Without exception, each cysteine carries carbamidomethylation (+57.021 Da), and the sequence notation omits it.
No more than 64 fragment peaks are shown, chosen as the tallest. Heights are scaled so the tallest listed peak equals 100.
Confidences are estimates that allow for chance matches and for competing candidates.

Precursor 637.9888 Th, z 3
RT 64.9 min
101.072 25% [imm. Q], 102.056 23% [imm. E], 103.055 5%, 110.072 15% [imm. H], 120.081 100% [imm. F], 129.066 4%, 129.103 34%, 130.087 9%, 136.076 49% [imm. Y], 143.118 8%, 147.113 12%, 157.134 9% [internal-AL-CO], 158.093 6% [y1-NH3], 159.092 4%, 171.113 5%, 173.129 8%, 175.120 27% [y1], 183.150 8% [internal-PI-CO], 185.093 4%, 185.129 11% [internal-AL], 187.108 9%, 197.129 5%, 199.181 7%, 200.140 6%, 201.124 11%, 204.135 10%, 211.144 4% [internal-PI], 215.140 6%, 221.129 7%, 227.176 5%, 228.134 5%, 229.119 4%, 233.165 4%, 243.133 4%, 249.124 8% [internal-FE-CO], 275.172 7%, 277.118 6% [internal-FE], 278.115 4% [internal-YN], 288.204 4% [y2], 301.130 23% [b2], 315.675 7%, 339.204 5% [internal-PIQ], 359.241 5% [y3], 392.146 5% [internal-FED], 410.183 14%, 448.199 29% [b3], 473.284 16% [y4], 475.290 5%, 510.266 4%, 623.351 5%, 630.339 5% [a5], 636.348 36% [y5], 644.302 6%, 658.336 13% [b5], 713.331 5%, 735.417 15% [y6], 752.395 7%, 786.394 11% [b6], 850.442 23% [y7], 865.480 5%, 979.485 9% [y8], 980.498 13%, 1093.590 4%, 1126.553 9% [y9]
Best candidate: YHFPIQFEDVYNALR - 99%
Mass error: +6.8 ppm; Intensity explained: 66%; From protein: Arylacetamide deacetylase (AADAC, P22760); Residues the ladder does not order: Y1-H2, P4-I5

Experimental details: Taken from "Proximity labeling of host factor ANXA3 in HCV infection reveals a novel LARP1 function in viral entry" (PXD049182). The sample: organism: Homo sapiens; hepatitis C virus; strain: Huh7.5; material: cell lysate streptavidin pull-down; extract: biotinylated proteins, streptavidin enrichment, in-gel trypsin digest. Proteins were cut into peptides with trypsin. Instrument used: Q Exactive. Fragmentation used: HCD.